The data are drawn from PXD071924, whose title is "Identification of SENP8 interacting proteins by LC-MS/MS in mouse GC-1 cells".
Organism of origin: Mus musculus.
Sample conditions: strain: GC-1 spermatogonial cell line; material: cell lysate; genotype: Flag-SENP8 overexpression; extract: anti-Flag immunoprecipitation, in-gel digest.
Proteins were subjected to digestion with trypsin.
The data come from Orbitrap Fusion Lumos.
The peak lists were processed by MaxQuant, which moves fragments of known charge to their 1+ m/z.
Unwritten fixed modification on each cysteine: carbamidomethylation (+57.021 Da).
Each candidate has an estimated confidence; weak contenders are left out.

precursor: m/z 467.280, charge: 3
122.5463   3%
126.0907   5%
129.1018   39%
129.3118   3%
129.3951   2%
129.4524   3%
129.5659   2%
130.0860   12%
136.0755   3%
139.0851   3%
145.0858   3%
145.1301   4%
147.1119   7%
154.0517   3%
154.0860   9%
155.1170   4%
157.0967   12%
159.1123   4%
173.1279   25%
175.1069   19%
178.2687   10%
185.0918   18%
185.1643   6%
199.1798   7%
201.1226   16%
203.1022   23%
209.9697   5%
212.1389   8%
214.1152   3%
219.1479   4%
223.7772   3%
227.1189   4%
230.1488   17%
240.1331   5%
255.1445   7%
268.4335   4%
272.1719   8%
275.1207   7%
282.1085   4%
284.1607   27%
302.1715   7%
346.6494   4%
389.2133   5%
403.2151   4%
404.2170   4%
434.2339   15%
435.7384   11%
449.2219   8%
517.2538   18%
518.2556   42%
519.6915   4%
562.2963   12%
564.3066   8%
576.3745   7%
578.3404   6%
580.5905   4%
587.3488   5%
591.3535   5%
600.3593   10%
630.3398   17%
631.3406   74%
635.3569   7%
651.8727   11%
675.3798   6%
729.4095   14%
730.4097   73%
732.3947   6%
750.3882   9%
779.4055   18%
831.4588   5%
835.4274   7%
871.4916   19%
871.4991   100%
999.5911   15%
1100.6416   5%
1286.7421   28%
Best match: LSVTKPVLQSATR 0.99
Modifications: none | Molecular formula: C61H110N18O19 | Calculated monoisotopic mass: 1398.8195 Da | Share of listed intensity explained: 26% | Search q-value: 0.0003 | Protein match: Cyclic AMP-dependent transcription factor ATF-6 alpha (Atf6, F6VAN0) | Protein's organism: Mus musculus | Neutral mass: 1398.818 Da | Order not fixed by the main ion series: P6-V7, S10-R13
Fragment annotation:
434.23  y(4)
562.30  y(5)
675.38  y(6)
871.50  y(8)
999.59  y(9)
1100.64  y(10)
600.36  y(11)++
1286.74  y(12)
201.12  b(2)
591.35  y(11)-H2O++
635.36  y(12)-NH3++
173.13  a(2)